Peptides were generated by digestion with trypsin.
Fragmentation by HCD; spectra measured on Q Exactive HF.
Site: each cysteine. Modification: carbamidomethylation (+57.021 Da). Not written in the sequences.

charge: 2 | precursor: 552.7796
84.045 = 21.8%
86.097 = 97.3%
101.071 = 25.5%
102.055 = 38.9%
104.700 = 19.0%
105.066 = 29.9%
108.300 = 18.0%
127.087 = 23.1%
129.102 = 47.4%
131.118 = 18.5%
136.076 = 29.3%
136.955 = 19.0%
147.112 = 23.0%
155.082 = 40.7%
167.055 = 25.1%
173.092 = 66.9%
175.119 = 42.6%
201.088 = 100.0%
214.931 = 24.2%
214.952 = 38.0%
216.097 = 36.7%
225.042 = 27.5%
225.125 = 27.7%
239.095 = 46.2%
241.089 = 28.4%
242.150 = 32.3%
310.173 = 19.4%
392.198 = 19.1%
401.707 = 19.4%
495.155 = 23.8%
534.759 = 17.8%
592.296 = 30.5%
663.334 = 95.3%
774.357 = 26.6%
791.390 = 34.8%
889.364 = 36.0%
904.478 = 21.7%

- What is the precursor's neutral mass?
  Using (m/z − 1.00728) × 2, the mass is 1103.545 Da.

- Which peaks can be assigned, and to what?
  201.09 b2; 86.10 imm. L/I; 663.33 y7; 173.09 a2; 129.10 y1-H2O; 102.06 imm. E; 791.39 y8; 592.30 y6; 774.36 y8-NH3; 101.07 imm. Q; 147.11 y1; 84.05 imm. E-H2O; 904.48 y9

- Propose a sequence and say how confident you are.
  AELQATGSEAK (firm, 99%)

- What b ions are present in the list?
  b2.

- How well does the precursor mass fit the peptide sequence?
  Theoretical m/z = 552.7802, thus error = -1.1 ppm.

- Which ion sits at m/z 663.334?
  mz=663.334; ion=y7; description=the last 7 residues (ATGSEAK), charge 1+

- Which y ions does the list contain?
  y1, y6, y7, y8 and y9.